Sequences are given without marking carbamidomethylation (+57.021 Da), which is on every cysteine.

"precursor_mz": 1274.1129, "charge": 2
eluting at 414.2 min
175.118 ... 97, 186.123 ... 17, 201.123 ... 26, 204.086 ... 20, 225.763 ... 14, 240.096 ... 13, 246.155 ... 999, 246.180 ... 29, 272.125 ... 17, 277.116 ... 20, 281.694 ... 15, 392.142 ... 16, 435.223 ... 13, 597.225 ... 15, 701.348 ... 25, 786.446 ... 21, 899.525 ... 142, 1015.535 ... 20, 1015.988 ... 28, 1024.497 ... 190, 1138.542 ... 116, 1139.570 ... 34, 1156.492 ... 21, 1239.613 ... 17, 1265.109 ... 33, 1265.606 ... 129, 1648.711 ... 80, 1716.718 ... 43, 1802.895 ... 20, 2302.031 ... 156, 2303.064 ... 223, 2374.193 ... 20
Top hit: GVDLDQLCEMSREDLAQLLDAR
Reliability: 90%
Competing matches: none found
Calculated monoisotopic mass: 2546.2105 Da
Precursor error: +0.3 ppm
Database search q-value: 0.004
Source protein: 40S ribosomal protein S15 (TRIADDRAFT_35692, B3RSP2)
Observed mass: 2546.211 Da
Residues whose order the peaks leave open: G1-D3, L4-D5, Q6-D14, A16-D20
Matched peaks:
ion	m/z
y2	246.155
y17 2+	1024.497
b20	2302.031
y8	899.525
precursor-NH3 2+	1265.606
y19 2+	1138.542
y1	175.118
b14	1648.711
precursor-H2O 2+	1265.109
y17-NH3 2+	1015.988
y7	786.446
b3	272.125

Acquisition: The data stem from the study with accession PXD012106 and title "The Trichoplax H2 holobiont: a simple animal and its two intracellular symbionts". Species: Trichoplax sp. H2. Conditions of this sample: material: whole animals. Digestion: trypsin. The instrument was Q Exactive, and the fragmentation method was HCD.